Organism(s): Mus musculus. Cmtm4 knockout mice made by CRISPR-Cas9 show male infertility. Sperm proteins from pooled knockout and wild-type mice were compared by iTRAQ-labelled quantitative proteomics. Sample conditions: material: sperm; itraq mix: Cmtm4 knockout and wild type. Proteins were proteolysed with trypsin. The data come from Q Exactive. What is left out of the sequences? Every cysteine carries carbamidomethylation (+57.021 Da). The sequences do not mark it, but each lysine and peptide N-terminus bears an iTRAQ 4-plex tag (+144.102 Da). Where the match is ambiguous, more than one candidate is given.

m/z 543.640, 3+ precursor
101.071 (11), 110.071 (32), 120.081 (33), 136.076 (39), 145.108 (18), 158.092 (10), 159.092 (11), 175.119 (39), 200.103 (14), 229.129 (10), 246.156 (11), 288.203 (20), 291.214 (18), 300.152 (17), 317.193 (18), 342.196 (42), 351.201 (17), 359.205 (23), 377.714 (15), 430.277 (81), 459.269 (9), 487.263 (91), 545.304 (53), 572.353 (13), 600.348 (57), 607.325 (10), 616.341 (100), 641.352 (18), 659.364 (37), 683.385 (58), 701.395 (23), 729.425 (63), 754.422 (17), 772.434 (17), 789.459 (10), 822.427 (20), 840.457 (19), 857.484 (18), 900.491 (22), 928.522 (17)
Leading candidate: VDQLTAQLADLAAR
ID confidence: confident, 99%
PTMs: only the fixed ones | Molecular formula: C67[13C]3H121N20[15N]O23 | Monoisotopic mass: 1627.9015 Da | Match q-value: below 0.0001 | Protein: Vinculin (Vcl, Q64727) | Protein positions: 548-561 | Species: Mus musculus | Observed mass: 1627.898 Da | Residues whose order the peaks leave open: V1-D2
Labelled peaks: 616.34 -> y6+ | 487.26 -> b3+ | 430.28 -> y4+ | 729.43 -> y7+ | 683.39 -> b5-H2O+ | 600.35 -> b4+ | 545.30 -> y5+ | 175.12 -> y1+ | 701.40 -> b5+ | 359.21 -> b2+ | 900.49 -> b7+ | 840.46 -> y8-NH3+ | 857.48 -> y8+ | 145.11 -> cleaved tag | 317.19 -> y3+ | 754.42 -> b6-H2O+ | 772.43 -> b6+ | 928.52 -> y9+ | 200.10 -> int. AQ | 572.35 -> a4+ | 246.16 -> y2+ | 101.07 -> Q immonium | 158.09 -> y1-NH3+ | 229.13 -> y2-NH3+ | 459.27 -> a3+